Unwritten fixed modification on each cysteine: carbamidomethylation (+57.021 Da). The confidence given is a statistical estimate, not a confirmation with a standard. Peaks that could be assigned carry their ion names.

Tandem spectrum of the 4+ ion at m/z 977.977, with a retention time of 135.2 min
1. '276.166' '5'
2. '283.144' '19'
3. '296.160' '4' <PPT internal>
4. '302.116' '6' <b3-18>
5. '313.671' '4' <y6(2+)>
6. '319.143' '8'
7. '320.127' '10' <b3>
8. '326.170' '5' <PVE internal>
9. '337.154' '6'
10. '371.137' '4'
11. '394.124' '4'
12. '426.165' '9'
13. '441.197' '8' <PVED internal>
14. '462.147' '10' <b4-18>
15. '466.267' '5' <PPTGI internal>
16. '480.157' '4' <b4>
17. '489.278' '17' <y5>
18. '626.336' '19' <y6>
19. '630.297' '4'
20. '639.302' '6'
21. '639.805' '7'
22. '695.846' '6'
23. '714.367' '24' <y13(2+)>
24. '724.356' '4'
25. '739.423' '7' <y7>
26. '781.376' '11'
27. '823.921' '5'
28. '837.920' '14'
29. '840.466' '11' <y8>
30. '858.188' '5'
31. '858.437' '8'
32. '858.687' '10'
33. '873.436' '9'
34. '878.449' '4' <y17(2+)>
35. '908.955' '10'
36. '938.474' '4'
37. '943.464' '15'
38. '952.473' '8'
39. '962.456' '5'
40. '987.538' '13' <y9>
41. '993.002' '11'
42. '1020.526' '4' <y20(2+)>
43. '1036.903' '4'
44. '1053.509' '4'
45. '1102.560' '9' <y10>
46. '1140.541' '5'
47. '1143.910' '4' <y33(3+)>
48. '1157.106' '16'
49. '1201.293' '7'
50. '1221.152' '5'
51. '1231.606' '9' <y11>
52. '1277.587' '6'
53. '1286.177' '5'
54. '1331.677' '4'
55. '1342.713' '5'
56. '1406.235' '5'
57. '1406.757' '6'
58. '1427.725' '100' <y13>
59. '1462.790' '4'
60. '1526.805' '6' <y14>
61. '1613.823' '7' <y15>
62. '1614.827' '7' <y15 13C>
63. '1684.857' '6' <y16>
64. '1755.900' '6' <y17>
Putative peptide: TMSCPPTGISEEELSHIGNIAASVPVEDFTIHGGLSR (90%)
PTMs: only the fixed ones
Calculated mass: 3907.8721 Da
Explained intensity: 53%
Bonds covered: 15 of 36
Taxon: Dicentrarchus labrax
Measured neutral mass: 3907.879 Da

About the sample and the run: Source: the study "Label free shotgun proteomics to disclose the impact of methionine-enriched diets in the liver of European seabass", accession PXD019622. The sample is from Dicentrarchus labrax. Conditions of this sample: material: liver; time: 85 days of feeding. Protease: trypsin. Spectrometer: Q Exactive.